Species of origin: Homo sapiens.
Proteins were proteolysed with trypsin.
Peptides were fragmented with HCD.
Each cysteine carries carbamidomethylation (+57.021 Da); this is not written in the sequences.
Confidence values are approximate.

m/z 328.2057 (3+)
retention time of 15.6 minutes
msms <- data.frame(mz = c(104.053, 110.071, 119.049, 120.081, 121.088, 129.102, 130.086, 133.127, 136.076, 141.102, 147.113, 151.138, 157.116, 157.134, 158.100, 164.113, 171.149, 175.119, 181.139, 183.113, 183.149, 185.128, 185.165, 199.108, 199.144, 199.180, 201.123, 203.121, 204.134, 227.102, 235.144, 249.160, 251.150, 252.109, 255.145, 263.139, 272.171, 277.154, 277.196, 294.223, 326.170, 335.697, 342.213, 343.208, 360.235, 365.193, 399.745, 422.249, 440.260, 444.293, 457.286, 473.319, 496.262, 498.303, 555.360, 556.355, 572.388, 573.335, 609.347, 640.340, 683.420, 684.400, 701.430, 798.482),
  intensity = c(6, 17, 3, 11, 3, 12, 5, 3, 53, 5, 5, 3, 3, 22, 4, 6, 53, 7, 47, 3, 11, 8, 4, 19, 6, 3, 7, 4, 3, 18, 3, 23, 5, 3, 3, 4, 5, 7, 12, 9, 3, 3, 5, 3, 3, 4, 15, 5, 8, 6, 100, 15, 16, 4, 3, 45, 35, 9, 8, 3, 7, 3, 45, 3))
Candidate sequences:
  IAPEVLRGK, near certain
Calculated monoisotopic mass: 981.5971 Da | Precursor error: -1.9 ppm | Explained intensity: 25% | Bonds covered: 7 of 8 | Precursor neutral mass: 981.595 Da | Order not fixed by the main ion series: I1-A2
Labelled peaks:
147.113 y1 +K
204.134 y2 +G
360.235 y3 +R
473.319 y4 +L
572.388 y5 +V
701.430 y6 +E
798.482 y7 +P
399.745 y7²⁺
185.128 b2 +IA
129.102 y1-H2O
130.086 y1-NH3
343.208 y3-NH3
555.360 y5-NH3
683.420 y6-H2O
684.400 y6-NH3
342.213 y6-H2O²⁺
157.134 a2
326.170 PEV internal
498.303 EVLR internal